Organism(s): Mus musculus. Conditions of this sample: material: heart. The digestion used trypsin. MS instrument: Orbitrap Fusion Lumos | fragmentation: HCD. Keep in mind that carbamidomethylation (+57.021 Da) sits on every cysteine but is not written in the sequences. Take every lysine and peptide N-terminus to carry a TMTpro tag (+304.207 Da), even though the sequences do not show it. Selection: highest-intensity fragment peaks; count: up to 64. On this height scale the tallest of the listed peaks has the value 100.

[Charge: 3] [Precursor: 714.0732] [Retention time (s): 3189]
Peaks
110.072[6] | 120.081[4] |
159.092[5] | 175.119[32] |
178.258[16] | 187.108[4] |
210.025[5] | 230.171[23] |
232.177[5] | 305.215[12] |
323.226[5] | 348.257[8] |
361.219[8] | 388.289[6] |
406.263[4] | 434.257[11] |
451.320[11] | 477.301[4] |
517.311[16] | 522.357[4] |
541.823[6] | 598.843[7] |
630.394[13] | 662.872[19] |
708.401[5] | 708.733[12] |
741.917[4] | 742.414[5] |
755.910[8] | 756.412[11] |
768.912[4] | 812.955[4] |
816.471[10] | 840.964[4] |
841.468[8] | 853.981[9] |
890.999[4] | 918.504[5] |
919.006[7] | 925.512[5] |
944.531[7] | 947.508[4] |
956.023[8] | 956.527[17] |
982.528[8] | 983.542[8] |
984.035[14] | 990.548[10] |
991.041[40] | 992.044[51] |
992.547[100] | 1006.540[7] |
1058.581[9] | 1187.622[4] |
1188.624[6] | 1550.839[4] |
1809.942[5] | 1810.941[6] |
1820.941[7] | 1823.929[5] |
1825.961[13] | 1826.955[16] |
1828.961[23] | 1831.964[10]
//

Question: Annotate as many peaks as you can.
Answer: y1 at 175.119; b6++ at 662.872; y5 at 517.311; b12++ 13C at 984.035; y6 at 630.394; whole tag at 305.215; parent-NH3+++ 13C at 708.733; b1 at 434.257; b7++ 13C at 756.412; y7 at 816.471; y9 at 1058.581; y12++ at 853.981; b12++ at 983.542; b7++ at 755.910; y3 at 361.219; y8 at 944.531; b5++ at 598.843; b4++ at 541.823; parent-NH3+++ at 708.401; imm(W) at 159.092; b3++ at 477.301; y10 at 1187.622; a1 at 406.263; b9++ at 840.964

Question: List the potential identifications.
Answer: ESKENQWLGVSVR, 0.99

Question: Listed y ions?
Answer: y1, y3, y5, y6, y7, y8, y9, y10 and y12.